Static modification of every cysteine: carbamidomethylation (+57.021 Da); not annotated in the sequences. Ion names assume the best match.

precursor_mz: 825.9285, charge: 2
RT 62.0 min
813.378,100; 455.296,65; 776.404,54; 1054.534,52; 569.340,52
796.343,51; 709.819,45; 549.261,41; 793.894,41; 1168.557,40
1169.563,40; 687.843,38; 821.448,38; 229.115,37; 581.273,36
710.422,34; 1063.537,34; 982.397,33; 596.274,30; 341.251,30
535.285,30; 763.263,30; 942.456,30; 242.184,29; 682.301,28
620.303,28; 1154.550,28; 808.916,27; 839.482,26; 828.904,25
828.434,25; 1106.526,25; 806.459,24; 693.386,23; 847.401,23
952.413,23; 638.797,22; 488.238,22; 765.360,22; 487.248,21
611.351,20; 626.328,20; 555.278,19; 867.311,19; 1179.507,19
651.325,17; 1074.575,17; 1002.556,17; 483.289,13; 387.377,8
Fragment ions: 549.261 [y4], 813.378 [y6 +YT], 1054.534 [y8 +LQ], 1168.557 [y9 +N], 776.404 [y13²⁺], 483.289 [b5], 710.422 [b7 +NL], 796.343 [y6-NH3], 693.386 [b7-NH3], 821.448 [b8-NH3], 242.184 [a3], 455.296 [a5], 1169.563 [y9 13C]
Candidate: VLGNVNLQYTCELK
Match confidence: 90%
Chemical formula: C72H119N19O23S | Error: -1.4 ppm | Protein match: DNA ligase (ligA, A5FE87) | Species: Flavobacterium johnsoniae | Neutral mass: 1649.842 Da

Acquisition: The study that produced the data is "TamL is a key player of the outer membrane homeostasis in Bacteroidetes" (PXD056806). The sample derives from Flavobacterium johnsoniae. Conditions of this sample: medium: CYE medium. Protein digestion was performed with trypsin. The instrument was timsTOF Pro.